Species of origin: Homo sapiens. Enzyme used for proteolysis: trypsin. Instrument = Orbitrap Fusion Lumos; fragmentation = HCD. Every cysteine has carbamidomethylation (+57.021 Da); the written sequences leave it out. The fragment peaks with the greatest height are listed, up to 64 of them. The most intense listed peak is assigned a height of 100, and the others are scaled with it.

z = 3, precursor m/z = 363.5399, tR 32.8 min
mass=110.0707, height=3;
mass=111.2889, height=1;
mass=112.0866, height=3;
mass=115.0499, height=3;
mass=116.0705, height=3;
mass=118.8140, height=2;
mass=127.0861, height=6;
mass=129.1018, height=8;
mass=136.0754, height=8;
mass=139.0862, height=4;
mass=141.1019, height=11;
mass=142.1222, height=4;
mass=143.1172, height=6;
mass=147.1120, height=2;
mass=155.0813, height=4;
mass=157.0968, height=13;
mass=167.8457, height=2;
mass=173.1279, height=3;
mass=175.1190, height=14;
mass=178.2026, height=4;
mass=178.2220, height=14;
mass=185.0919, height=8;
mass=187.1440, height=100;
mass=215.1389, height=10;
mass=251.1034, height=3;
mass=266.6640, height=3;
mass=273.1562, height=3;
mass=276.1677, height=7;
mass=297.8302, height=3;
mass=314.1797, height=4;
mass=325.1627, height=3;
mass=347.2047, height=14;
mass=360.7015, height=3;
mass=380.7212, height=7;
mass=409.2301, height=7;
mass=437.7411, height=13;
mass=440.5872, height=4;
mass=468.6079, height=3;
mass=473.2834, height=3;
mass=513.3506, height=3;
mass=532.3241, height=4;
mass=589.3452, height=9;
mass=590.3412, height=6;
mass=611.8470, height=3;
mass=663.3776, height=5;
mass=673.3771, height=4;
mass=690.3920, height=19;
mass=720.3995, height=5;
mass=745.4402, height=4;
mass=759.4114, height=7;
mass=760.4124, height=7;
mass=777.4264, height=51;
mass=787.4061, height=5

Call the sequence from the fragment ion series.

Precursor (3+) at m/z 363.5399: neutral mass 1087.598 Da.

Stepping through the y ions from the C-terminus, beginning from water plus a proton (19.018):
y1 175.1190: +156.1012 = R
y2 276.1677: +101.0487 = T
y3 347.2047: +71.0370 = A
y ion 589.3452: +242.1405 = maybe E + L/I, or K + N; order not shown
y ion 690.3920: +101.0468 = T
y ion 777.4264: +87.0344 = S
The last y ion falls 311.18 short of MH+, which corresponds to a gap (residues unknown)

Combined: (311.18 Da)ST(242.1405 Da)ATR. These steps give only the mass of each gap.

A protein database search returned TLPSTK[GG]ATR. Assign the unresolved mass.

Gap 311.18 -> TLP (311.185)
Gap 242.1405 -> K[GG] (242.138)
The whole peptide comes to 1087.599 Da, against 1087.598 measured.

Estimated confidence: 99%
Annotation: a2 = 187.1440; y6 = 777.4264; y5 = 690.3920; y3 = 347.2047; y1 = 175.1190; int(PS-CO) = 157.0968; y7²⁺ = 437.7411; b2 = 215.1389; y4 = 589.3452; int(PS) = 185.0919; y2 = 276.1677; y6-H2O = 759.4114; imm. R-NH3 = 112.0866